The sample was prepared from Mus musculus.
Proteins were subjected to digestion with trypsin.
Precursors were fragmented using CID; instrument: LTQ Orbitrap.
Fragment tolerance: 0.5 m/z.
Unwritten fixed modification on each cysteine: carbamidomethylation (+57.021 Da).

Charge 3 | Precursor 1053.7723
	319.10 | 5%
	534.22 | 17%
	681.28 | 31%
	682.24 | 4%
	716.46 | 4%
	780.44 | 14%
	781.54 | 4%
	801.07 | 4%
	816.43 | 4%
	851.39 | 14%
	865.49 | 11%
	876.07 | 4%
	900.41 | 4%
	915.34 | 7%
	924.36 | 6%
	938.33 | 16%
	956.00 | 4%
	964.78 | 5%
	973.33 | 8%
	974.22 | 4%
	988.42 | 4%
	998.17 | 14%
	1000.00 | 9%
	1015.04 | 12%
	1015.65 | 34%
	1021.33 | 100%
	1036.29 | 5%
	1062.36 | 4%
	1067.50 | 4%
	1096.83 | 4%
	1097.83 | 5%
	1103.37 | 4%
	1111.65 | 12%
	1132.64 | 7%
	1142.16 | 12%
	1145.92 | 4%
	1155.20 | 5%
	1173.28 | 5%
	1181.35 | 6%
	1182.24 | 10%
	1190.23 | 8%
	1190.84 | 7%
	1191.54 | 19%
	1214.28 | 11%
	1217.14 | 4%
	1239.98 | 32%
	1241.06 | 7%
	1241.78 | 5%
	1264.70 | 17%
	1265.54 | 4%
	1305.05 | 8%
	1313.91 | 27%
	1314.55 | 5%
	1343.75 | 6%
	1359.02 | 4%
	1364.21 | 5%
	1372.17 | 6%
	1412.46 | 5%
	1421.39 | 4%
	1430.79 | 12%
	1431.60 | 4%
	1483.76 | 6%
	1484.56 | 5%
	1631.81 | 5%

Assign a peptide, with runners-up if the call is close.
WCHIVRDS(+79.97)DS(+79.97)LAESEFESAVFSQGSR - confident, 98%

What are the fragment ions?
534.22 (y(5)), 681.28 (y(6)), 851.39 (y(8)), 938.33 (y(9)), 1067.50 (y(10)), 1214.28 (y(11)), 1343.75 (y(12)), 1430.79 (y(13)), 956.00 (y(17)²⁺), 1096.83 (y(19)²⁺), 865.49 (b(13)²⁺), 973.33 (b(15)²⁺), 1111.65 (b(17)²⁺), 1155.20 (b(18)²⁺), 1190.23 (b(19)²⁺), 1239.98 (b(20)²⁺), 1313.91 (b(21)²⁺), 1036.29 (b(8)-H3PO4), 924.36 (b(15)-H3PO4²⁺), 998.17 (b(16)-H3PO4²⁺), 1062.36 (b(17)-H3PO4²⁺), 1182.24 (b(19)-NH3²⁺), 1264.70 (b(21)-H3PO4²⁺), 1372.17 (b(23)-H3PO4²⁺), 780.44 (y(7) or y(14)²⁺), 1021.33 (precursor-H3PO4³⁺), 682.24 (y(6) iso1)

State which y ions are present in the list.
y5, y6, y8, y9, y10, y11, y12, y13, y17 and y19.

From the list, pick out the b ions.
b13, b15, b17, b18, b19, b20 and b21.

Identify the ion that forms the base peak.
The ion precursor-H3PO4³⁺ accounts for m/z 1021.33: the whole peptide after loss of phosphoric acid.

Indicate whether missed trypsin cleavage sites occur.
1, after R6.